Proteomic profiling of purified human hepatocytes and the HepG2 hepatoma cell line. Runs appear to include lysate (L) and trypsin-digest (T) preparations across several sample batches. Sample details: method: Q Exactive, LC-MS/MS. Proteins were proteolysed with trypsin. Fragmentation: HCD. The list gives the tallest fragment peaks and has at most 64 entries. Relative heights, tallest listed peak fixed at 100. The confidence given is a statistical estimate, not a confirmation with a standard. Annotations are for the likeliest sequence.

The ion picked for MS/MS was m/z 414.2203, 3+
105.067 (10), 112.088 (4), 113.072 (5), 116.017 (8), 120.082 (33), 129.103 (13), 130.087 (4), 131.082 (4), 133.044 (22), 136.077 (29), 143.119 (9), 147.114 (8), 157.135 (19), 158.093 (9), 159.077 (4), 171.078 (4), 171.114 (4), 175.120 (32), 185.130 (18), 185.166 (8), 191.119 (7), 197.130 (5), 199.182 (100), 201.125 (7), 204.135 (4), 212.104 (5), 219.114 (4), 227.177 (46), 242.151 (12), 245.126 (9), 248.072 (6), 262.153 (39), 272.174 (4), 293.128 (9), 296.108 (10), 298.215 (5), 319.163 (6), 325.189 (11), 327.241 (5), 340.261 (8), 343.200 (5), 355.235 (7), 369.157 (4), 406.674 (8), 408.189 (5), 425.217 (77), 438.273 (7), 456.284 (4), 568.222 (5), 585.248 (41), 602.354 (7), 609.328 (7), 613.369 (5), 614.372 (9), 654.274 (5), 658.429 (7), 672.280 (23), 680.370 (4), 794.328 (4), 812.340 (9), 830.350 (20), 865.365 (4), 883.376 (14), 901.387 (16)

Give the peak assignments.
Imm-R-NH3 112.088, internal GT-CO 131.082, Imm-C(cam) 133.044, Imm-Y 136.077, internal IA-CO 157.135, y1-NH3+ 158.093, internal GT 159.077, y1+ 175.120, internal IA 185.130, a2+ 199.182, b2+ 227.177, internal IAG 242.151, y2-NH3+ 245.126, internal SC[Carbamidomethyl] 248.072, y2+ 262.153, y4++ 293.128, internal IIA 298.215, b3+ 340.261, internal IAGT 343.200, internal IIAG 355.235, y7-H2O++ 406.674, y3-NH3+ 408.189, y3+ 425.217, y4-NH3+ 568.222, y4+ 585.248, y5-H2O+ 654.274, y5+ 672.280, y7-H2O+ 812.340, y7+ 830.350, y8-H2O+ 883.376, y8+ 901.387

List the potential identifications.
LIIAGTSC[Carbamidomethyl]YSR (near certain)